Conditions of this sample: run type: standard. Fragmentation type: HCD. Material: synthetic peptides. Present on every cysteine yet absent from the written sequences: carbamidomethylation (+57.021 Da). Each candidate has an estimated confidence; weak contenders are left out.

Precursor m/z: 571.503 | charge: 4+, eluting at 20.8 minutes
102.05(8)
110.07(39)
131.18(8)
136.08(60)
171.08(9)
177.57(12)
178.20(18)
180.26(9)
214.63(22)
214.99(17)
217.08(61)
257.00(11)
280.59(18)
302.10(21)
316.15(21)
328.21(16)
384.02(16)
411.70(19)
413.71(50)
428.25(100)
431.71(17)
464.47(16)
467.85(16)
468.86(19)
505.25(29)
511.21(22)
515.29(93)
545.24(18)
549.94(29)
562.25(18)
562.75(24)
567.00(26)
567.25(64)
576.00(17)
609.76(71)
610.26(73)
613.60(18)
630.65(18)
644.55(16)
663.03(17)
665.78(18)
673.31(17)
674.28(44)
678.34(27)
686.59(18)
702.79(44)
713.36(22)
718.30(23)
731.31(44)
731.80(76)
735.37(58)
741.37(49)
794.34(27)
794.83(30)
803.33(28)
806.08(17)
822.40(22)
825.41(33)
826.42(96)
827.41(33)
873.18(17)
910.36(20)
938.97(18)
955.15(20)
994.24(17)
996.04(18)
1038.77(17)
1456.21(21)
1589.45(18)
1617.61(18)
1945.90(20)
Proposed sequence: HPVYHPEEGGDEGGSGYSPPSK
Confidence: 0.90
Formula: C99H139N27O36; Calculated monoisotopic mass: 2281.9876 Da; Bonds covered: 8 of 21
Fragment ions: 428.25 y4, 515.29 y5, 610.26 y13-H2O(2+), 609.76 b11(2+), 567.25 precursor-NH3(4+), 136.08 Imm-Y, 735.37 y7, 731.31 b14(2+), 702.79 b13(2+), 674.28 b12(2+), 110.07 Imm-H, 794.83 b16-H2O(2+) M+1, 803.33 b16(2+), 678.34 y6, 794.34 b16-H2O(2+), 567.00 precursor-H2O(4+), 822.40 y8, 214.63 y4(2+), 713.36 b6-H2O, 302.10 GDE internal, 468.86 b13(3+), 411.70 y8(2+), 431.71 y9-NH3(2+), 102.05 Imm-E